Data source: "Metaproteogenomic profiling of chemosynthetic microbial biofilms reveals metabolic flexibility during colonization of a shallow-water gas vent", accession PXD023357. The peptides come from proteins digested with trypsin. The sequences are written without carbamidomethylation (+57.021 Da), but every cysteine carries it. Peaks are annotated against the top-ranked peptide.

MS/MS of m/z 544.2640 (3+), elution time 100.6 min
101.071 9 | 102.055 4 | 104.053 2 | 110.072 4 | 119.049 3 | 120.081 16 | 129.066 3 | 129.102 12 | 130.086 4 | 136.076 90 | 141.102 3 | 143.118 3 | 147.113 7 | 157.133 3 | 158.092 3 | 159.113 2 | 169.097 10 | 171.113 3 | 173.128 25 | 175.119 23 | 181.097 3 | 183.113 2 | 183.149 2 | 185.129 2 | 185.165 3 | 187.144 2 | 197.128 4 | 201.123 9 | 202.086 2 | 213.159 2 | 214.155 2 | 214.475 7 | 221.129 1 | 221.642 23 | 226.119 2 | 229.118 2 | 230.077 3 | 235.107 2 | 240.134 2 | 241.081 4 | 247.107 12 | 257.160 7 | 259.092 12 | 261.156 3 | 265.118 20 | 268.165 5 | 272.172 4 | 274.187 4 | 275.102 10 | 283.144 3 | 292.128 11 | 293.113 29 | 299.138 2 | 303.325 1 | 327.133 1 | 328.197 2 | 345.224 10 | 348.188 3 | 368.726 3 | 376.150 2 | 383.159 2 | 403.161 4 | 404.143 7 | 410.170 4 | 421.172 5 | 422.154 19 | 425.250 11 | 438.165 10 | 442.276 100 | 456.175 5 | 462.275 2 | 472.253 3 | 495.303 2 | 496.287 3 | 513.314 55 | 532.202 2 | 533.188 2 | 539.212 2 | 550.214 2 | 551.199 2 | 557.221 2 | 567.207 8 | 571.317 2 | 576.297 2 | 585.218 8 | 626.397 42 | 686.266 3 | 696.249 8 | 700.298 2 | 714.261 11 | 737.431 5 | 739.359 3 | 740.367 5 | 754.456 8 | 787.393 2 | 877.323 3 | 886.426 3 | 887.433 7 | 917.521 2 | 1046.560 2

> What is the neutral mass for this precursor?
Take the m/z, subtract 1.00728, multiply what remains by 3, and you get 1629.770 Da.

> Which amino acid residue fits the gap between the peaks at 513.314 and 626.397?
gap=113.083; residue=leucine or isoleucine (L/I); residue mass=113.084

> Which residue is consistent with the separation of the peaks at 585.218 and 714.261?
Peak-to-peak difference 129.043; matches glutamate (E), residue mass 129.043.

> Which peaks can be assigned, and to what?
175.119: y1 +R, 274.187: y2 +V, 345.224: y3 +A, 442.276: y4 +P, 221.642: y4^2, 513.314: y5 +A, 257.160: y5^2, 626.397: y6 +I, 754.456: y7 +Q, 917.521: y8 +Y, 1046.560: y9 +E, 293.113: b2 +EY, 456.175: b3 +Y, 585.218: b4 +E, 714.261: b5 +E, 877.323: b6 +Y, 158.092: y1-17, 328.197: y3-17, 425.250: y4-17, 496.287: y5-17, 737.431: y7-17, 275.102: b2-18, 438.165: b3-18, 567.207: b4-18, 696.249: b5-18, 102.055: a1, 265.118: a2, 557.221: a4, 686.266: a5, 141.102: int AP-28, 143.118: int AV-28, 157.133: int IA-28, 169.097: int AP, 171.113: int AV, 185.129: int IA, 240.134: int APA, 241.081: int EE-18, 259.092: int EE, 268.165: int PAV, 292.128: int YQ, 299.138: int YY-28, 327.133: int YY, 403.161: int EYQ-18, 404.143: int YEE-18, 421.172: int EYQ, 422.154: int YEE, 550.214: int EEYQ, 101.071: immonium Q, 136.076: immonium Y

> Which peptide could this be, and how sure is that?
{"EYYEEYQIAPAVR": "99%"}

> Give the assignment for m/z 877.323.
At m/z 877.323: b6, corresponding to the first 6 residues (EYYEEY), charge 1+.

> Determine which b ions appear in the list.
b2, b3, b4, b5 and b6.

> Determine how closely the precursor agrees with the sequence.
Taking 544.2631 as the calculated m/z, the error equals +1.6 ppm.

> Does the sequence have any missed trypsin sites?
The peptide contains none.